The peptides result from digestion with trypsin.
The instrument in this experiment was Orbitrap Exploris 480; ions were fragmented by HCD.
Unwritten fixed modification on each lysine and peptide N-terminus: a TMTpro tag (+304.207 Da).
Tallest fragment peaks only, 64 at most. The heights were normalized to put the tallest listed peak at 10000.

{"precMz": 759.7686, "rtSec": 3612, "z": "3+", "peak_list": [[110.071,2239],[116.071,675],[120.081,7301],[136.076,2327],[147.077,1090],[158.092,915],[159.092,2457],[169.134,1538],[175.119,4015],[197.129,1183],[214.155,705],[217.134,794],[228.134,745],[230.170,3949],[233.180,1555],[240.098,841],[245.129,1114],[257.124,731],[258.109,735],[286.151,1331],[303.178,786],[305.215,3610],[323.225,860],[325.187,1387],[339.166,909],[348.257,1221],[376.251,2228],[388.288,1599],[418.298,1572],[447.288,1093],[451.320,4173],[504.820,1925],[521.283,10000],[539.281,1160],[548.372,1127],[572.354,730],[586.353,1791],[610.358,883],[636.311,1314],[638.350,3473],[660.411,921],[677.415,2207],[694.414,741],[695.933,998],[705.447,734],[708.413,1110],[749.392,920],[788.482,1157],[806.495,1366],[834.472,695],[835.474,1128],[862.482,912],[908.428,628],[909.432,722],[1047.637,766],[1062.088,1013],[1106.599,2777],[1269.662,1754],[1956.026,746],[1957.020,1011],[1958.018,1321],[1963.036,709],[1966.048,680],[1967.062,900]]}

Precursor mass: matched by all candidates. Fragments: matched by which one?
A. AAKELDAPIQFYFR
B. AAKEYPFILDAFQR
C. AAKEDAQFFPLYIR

Answer: B

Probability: 0.99
Labelled peaks: 120.08: F immonium | 136.08: Y immonium | 158.09: y1-17 | 175.12: y1 | 217.13: int PF-28 | 245.13: int PF | 286.15: y2-17 | 303.18: y2 | 305.22: tag ion | 348.26: a1 | 376.25: b1 | 447.29: b2 | 504.82: b4^2 | 521.28: y4 | 586.35: b5^2 | 636.31: y5 | 708.41: b7^2 | 749.39: y6 | 862.48: y7 | 1106.60: y9 | 1269.66: y10